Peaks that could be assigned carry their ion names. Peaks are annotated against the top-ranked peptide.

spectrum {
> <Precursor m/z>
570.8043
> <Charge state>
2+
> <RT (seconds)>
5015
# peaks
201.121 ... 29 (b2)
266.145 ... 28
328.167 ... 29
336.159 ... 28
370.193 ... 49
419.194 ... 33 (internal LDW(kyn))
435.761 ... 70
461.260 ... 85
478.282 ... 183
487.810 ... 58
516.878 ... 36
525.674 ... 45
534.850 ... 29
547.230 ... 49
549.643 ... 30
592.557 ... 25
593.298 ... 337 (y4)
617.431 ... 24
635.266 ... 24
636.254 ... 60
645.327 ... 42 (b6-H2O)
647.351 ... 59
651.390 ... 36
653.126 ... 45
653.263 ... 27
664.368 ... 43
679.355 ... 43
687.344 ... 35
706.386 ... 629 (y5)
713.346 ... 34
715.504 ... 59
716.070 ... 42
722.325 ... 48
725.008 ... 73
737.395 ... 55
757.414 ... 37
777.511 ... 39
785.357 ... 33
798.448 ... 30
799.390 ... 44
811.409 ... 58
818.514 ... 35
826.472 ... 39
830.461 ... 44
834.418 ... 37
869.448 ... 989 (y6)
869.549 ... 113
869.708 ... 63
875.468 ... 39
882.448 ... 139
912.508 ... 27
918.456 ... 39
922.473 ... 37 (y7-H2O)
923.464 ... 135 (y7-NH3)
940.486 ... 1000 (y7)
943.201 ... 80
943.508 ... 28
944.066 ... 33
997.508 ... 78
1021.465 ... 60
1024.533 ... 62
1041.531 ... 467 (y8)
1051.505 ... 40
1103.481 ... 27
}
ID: VTAYLDW(kyn)IR
Match confidence: 85%
Could also be: none found
Chemical formula: C53H81N13O15 | Explained intensity: 58% | Bond coverage: 5 of 8 | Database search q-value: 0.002 | Protein: Transmembrane protease serine 11D (TMPRSS11D, O60235) | Taxon: Homo sapiens | Residues whose order the peaks leave open: D6-R9

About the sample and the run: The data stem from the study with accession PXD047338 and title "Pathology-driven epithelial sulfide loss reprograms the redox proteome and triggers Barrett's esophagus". The sample derives from Homo sapiens. Sample details: material: esophageal biopsy. Protease for the digest: trypsin. The measurements were made on timsTOF Pro 2.